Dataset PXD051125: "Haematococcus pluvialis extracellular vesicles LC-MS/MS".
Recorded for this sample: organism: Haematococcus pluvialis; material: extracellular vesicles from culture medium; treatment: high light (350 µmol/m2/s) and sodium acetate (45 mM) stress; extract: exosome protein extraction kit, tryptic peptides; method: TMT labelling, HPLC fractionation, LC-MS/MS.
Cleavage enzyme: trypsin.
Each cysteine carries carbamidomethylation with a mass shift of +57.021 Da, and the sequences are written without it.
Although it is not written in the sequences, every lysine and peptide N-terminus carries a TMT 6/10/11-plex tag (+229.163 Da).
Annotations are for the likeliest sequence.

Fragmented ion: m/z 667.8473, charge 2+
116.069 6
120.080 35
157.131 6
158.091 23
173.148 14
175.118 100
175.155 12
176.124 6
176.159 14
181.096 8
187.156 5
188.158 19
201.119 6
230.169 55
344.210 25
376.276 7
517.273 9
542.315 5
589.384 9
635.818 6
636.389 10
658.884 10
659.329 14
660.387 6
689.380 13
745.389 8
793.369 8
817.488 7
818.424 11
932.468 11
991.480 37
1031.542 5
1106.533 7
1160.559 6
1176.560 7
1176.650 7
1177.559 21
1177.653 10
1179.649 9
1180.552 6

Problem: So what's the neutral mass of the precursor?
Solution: The calculation (m/z − 1.00728) × 2 returns 1333.680 Da.

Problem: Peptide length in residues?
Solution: A total of 9 residues.

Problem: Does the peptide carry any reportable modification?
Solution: No reportable modification.

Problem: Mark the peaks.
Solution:
  175.12 y1
  230.17 intact tag
  991.48 y8
  120.08 immonium F
  344.21 b1
  158.09 y1-NH3
  659.33 precursor-NH3^2
  689.38 b4
  932.47 b6
  818.42 b5
  517.27 y4
  793.37 y6
  1160.56 b8
  176.12 y1+i
  1031.54 b7
  542.32 b3

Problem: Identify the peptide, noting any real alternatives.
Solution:
1. NPTFENVER (prob. 99%)

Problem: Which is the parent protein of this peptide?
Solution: Uncharacterized protein (HaLaN_05227, A0A699YIH1, Haematococcus lacustris), residues 123 to 131.

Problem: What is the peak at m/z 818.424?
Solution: The ion b5 accounts for m/z 818.424: the first 5 residues (NPTFE), charge 1+.